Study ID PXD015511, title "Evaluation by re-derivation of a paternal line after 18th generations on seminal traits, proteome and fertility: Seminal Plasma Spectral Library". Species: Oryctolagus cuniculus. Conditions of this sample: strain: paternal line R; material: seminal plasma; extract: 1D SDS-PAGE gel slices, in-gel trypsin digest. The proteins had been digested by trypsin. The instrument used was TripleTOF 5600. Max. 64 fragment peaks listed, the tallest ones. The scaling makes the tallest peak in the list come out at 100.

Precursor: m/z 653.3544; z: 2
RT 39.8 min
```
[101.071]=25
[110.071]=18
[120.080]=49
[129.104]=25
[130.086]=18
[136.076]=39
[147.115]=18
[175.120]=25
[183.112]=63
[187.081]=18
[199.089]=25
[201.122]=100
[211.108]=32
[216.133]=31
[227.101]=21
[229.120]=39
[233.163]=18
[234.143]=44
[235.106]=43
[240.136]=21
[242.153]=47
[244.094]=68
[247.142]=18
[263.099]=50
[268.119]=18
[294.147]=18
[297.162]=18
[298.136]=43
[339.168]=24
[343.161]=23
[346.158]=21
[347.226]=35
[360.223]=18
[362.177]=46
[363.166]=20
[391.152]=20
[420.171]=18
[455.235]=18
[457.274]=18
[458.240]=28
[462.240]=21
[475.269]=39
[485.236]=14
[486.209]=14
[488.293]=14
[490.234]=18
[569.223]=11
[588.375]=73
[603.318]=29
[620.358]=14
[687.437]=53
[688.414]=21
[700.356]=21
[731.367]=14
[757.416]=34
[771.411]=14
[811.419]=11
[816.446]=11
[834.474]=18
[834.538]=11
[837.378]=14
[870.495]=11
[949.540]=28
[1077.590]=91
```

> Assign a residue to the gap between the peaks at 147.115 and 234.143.
The match is serine (S): gap 87.028, residue mass 87.032.

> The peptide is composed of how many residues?
It contains 12 residues.

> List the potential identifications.
EVGADFVLQISK
Conf.: confident
Close rivals: -

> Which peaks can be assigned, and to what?
201.122 -> a2+; 1077.590 -> y10+; 588.375 -> y5+; 244.094 -> internal GAD; 687.437 -> y6+; 120.080 -> immonium F; 234.143 -> y2+; 229.120 -> b2+; 475.269 -> y8++; 347.226 -> y3+; 211.108 -> b2-H2O+; 216.133 -> y2-H2O+; 949.540 -> y8+; 101.071 -> immonium Q; 339.168 -> b4-H2O+; 343.161 -> internal VGAD; 457.274 -> y4-H2O+; 130.086 -> y1-NH3+; 147.115 -> y1+

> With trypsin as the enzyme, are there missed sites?
None.

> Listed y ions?
y1, y2, y3, y5, y6, y8 and y10.

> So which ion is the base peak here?
For m/z 201.122, the assignment is a2+: the first 2 residues (EV), charge 1+, minus CO.